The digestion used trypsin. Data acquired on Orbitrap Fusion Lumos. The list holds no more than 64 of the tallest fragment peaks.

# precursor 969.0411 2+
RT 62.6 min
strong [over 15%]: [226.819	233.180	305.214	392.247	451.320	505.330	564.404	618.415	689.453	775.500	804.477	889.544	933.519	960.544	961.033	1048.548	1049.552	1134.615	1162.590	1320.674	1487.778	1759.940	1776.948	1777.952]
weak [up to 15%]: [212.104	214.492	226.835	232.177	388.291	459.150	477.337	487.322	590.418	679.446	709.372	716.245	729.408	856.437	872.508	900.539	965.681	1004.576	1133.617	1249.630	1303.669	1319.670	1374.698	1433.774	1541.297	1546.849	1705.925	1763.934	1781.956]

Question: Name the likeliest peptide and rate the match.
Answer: [TMTpro]-SLIADEDNPNLK[TMTpro]
Estimated confidence: 99%
Not ruled out: nothing close

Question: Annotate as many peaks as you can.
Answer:
y1: 451.320
y2: 564.404
y4: 775.500
y5: 889.544
y6: 1004.576
y7: 1133.617
y9: 1319.670
b1: 392.247
b2: 505.330
b3: 618.415
b4: 689.453
b5: 804.477
b6: 933.519
b7: 1048.548
b8: 1162.590
y5-NH3: 872.508
b2-H2O: 487.322
a2: 477.337
a3: 590.418
NP internal: 212.104
cleaved tag: 305.214
b7+i: 1049.552

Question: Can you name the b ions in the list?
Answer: b1, b2, b3, b4, b5, b6, b7 and b8.

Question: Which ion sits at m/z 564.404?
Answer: m/z 564.404 corresponds to y2, i.e. the last 2 residues (LK), charge 1+.

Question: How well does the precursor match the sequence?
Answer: Using the theoretical m/z of 969.0454, one obtains an error of -4.4 ppm.